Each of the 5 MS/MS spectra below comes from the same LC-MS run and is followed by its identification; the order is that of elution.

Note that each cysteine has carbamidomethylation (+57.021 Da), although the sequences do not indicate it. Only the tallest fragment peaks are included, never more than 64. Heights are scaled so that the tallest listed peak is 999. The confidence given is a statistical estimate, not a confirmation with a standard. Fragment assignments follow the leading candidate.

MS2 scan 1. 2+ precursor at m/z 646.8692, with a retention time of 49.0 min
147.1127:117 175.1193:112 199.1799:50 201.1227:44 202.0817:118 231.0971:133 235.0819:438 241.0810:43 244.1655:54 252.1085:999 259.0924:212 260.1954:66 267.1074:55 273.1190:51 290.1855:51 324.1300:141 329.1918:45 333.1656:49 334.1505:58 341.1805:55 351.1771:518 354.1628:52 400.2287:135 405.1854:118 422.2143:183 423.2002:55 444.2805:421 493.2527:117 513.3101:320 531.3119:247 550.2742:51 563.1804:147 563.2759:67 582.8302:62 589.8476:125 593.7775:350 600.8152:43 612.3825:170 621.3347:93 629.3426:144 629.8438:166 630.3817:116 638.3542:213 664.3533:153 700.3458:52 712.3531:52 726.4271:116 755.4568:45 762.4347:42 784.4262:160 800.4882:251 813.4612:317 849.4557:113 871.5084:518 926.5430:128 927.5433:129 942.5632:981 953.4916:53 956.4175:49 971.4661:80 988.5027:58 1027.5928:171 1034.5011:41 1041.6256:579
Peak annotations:
- y1, 147.1127
- y2, 260.1954
- y4, 444.2805
- y5, 531.3119
- y6, 630.3817
- y8, 800.4882
- y10, 942.5632
- y11, 1041.6256
- y12 2+, 589.8476
- b2, 252.1085
- b3, 351.1771
- b4, 422.2143
- b5, 493.2527
- b6, 550.2742
- b9, 849.4557
- b2-NH3, 235.0819
- b3-H2O, 333.1656
- b3-NH3, 334.1505
- b4-NH3, 405.1854
- precursor-NH3 2+, 638.3542
- internal SL, 201.1227
Putative peptide: NHVAAGLVSPSLK
P(correct): 0.99
Competing matches: none
Bond coverage: 11 of 12

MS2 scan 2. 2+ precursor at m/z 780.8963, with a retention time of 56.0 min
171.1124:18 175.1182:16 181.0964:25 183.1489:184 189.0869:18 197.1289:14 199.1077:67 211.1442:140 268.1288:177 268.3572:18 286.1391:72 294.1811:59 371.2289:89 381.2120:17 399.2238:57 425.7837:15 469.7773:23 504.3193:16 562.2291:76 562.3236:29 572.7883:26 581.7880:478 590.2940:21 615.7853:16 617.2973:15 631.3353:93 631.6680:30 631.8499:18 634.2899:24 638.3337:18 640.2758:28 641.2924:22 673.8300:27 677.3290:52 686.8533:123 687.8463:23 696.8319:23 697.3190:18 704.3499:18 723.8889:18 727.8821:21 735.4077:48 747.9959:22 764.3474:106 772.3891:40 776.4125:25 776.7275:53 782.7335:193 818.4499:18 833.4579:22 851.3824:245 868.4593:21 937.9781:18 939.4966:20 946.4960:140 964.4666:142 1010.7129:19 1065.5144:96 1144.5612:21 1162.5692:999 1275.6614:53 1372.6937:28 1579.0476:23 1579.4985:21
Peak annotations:
- y1, 175.1182
- y5, 590.2940
- y6, 677.3290
- y7, 764.3474
- y8, 851.3824
- y9, 964.4666
- y10, 1065.5144
- y11, 1162.5692
- y11 2+, 581.7880
- y12, 1275.6614
- y12 2+, 638.3337
- y13, 1372.6937
- y13 2+, 686.8533
- b2, 189.0869
- b3, 286.1391
- b4, 399.2238
- y11-H2O, 1144.5612
- y11-H2O 2+, 572.7883
- b3-H2O, 268.1288
- b4-H2O, 381.2120
- a4, 371.2289
- precursor-NH3 2+, 772.3891
- internal TP-CO, 171.1124
- internal TP-H2O, 181.0964
- internal PL-CO, 183.1489
- internal TP, 199.1077
- internal PL, 211.1442
Putative peptide: STPLPTISSSAENTR
P(correct): 0.99
Competing matches: none
Bond coverage: 10 of 14

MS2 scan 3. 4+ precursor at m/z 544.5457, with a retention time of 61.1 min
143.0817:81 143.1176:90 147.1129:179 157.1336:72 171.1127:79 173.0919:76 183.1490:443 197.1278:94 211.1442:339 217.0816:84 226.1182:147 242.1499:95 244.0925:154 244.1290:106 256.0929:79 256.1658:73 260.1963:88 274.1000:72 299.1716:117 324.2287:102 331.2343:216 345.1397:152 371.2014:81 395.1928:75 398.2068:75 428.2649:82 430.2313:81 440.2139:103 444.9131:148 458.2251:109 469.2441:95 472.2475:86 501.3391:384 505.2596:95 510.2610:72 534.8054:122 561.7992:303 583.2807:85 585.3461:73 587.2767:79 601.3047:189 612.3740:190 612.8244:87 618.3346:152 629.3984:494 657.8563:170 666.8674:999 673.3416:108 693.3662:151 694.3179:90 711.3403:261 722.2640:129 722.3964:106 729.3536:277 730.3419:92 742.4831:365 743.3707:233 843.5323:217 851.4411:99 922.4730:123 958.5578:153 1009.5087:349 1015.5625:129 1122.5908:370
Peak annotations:
- y1, 147.1129
- y3, 371.2014
- y4, 472.2475
- y6, 722.3964
- y7, 851.4411
- y8, 922.4730
- y9, 1009.5087
- y9 2+, 505.2596
- y10, 1122.5908
- y10 2+, 561.7992
- y11 2+, 618.3346
- y12 2+, 666.8674
- y12 3+, 444.9131
- b2, 143.0817
- b3, 244.1290
- b8, 729.3536
- y12-H2O 2+, 657.8563
- b3-H2O, 226.1182
- b5-H2O, 398.2068
- b6-H2O, 469.2441
- b7-H2O, 583.2807
- b8-H2O, 711.3403
- internal AT, 173.0919
- internal IP-CO, 183.1490
- internal IP, 211.1442
- internal QI, 242.1499
- internal IPI, 324.2287
Putative peptide: AATATANQIPIISAEHLTSHK via the M+1 peak
P(correct): 0.90
Competing matches: none
Bond coverage: 13 of 20

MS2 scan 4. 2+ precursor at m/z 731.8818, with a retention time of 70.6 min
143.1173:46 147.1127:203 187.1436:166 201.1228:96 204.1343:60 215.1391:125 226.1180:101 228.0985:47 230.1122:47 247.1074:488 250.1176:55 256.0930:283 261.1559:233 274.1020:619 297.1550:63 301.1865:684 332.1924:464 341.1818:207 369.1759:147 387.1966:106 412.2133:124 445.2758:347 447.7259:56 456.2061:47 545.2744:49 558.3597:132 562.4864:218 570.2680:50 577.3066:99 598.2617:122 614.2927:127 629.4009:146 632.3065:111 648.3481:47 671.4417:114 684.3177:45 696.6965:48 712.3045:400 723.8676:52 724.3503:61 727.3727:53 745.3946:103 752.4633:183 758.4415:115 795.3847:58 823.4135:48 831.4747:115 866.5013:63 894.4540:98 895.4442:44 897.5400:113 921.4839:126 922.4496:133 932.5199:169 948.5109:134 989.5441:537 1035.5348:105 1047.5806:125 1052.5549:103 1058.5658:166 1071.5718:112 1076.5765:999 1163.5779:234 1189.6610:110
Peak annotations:
- y1, 147.1127
- y2, 261.1559
- y3, 332.1924
- y4, 445.2758
- y5, 558.3597
- y6, 671.4417
- y7, 831.4747
- y8, 932.5199
- y9, 989.5441
- y10, 1076.5765
- y11, 1189.6610
- b3, 274.1020
- y10-H2O, 1058.5658
- b3-H2O, 256.0930
- b4-H2O, 369.1759
- b5-H2O, 456.2061
- internal TL-CO, 187.1436
- internal LS, 201.1228
- internal TL, 215.1391
Putative peptide: GDTLSGTCLLIANK
P(correct): 0.99
Competing matches: none
Bond coverage: 11 of 13

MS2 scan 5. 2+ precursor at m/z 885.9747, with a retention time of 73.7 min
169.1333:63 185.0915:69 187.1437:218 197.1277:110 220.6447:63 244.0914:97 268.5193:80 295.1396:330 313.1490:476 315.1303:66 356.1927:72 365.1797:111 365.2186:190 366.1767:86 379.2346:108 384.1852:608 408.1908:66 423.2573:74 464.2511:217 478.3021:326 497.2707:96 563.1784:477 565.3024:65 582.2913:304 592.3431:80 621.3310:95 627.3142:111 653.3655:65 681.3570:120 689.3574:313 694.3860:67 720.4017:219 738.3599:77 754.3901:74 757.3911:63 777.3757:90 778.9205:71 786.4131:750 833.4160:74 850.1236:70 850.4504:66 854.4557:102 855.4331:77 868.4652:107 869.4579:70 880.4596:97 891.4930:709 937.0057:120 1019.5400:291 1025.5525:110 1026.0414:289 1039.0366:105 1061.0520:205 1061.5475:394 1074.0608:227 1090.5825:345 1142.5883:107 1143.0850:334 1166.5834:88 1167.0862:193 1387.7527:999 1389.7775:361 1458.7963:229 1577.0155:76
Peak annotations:
- y5, 582.2913
- y8, 891.4930
- y9, 1019.5400
- y13, 1387.7527
- y13 2+, 694.3860
- y14, 1458.7963
- b2, 185.0915
- b3, 313.1490
- b4, 384.1852
- b7, 681.3570
- b9, 880.4596
- b11, 1090.5825
- b3-H2O, 295.1396
- b4-H2O, 366.1767
- a4, 356.1927
- a7, 653.3655
- internal PSLAQ, 497.2707
Putative peptide: PSQAPSLAQPLVFSNSK
P(correct): 0.99
Competing matches: none
Bond coverage: 8 of 16

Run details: Origin (species): Homo sapiens. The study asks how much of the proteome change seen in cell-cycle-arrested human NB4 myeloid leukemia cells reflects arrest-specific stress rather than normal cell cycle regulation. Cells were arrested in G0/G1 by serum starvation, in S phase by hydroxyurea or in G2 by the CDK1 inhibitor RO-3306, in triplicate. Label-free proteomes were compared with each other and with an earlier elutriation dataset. Fragmentation by HCD.